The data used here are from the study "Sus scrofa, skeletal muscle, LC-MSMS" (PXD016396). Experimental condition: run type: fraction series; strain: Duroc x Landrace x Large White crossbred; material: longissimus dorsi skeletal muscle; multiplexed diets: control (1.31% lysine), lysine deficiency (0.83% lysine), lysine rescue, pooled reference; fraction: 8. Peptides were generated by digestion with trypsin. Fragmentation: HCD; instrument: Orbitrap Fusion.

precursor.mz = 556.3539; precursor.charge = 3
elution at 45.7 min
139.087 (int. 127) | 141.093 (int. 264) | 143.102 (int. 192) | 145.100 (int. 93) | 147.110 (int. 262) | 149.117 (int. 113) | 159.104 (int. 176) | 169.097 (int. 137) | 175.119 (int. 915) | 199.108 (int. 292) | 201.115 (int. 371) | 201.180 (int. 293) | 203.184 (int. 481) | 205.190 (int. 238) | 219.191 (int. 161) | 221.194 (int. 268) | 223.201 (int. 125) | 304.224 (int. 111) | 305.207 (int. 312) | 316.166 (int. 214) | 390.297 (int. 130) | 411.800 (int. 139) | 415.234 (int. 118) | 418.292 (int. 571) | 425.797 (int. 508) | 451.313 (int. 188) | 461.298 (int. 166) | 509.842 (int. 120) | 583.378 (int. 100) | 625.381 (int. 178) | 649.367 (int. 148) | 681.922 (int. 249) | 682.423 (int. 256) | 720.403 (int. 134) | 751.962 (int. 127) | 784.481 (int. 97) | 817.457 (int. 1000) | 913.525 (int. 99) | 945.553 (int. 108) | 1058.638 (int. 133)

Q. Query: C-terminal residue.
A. Arginine, written R.

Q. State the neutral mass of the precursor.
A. (m/z − 1.00728) × 3 = 1666.040 Da.

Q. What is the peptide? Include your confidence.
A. (+304.21)-LK(+304.21)PAFVLDR (confidence 99%)

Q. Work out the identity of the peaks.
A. [(175.12, "y1 +R"), (649.37, "y5"), (720.40, "y6 +A"), (817.46, "y7 +P"), (625.38, "y8^2 +K(+304.21)"), (418.29, "b1 +(+304.21)-L"), (425.80, "b2^2 +K(+304.21)"), (509.84, "b4^2 +PA"), (583.38, "b5^2 +F"), (390.30, "a1"), (316.17, "int PAF"), (415.23, "int PAFV")]